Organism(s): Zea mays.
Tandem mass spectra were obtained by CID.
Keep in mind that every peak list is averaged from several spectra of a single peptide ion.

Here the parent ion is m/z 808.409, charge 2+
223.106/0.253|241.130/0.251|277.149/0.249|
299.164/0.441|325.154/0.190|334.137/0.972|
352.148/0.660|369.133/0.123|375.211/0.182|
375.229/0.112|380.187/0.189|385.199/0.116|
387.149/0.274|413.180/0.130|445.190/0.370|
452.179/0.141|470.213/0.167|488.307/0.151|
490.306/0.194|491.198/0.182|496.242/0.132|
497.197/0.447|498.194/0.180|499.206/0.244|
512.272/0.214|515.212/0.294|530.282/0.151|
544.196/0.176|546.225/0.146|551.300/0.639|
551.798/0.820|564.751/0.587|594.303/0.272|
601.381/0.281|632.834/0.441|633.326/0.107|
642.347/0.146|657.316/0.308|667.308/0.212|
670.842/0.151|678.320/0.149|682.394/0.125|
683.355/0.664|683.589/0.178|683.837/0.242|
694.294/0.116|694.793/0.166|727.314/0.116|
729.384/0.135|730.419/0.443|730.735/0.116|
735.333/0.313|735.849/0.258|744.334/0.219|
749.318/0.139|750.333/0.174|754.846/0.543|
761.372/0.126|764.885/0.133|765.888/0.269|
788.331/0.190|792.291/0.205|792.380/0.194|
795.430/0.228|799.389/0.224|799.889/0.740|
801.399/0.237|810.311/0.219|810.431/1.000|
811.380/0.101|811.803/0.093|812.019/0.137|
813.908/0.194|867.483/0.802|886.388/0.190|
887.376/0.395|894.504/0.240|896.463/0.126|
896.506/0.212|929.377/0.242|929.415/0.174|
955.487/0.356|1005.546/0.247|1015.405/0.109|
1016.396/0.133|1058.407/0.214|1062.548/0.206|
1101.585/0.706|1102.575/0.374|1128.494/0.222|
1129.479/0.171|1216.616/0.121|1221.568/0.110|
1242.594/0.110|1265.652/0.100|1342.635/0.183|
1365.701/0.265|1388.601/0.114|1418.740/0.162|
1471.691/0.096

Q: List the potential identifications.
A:
#1 SYTYPHHELLVEK, probability 99%

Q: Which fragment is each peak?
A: 223.106 (a2) | 334.137 (b3-H2O) | 352.148 (b3) | 375.229 (y3) | 380.187 (int HEL) | 488.307 (y4) | 497.197 (b4-H2O) | 498.194 (b4-H2O 13C) | 499.206 (b8-H2O²⁺) | 515.212 (b4) | 551.300 (y9²⁺) | 551.798 (y9²⁺ 13C) | 564.751 (b9²⁺) | 601.381 (y5) | 632.834 (y10²⁺) | 633.326 (y10²⁺ 13C) | 670.842 (b11²⁺) | 683.355 (y11²⁺) | 730.419 (y6) | 735.333 (b12²⁺) | 749.318 (b6) | 764.885 (y12²⁺) | 799.389 (precursor-H2O²⁺) | 799.889 (precursor-NH3²⁺) | 867.483 (y7) | 886.388 (b7) | 1015.405 (b8) | 1016.396 (b8 13C) | 1101.585 (y9) | 1102.575 (y9 13C) | 1128.494 (b9) | 1129.479 (b9 13C) | 1365.701 (y11)

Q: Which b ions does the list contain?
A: b3, b4, b6, b7, b8, b9, b11 and b12.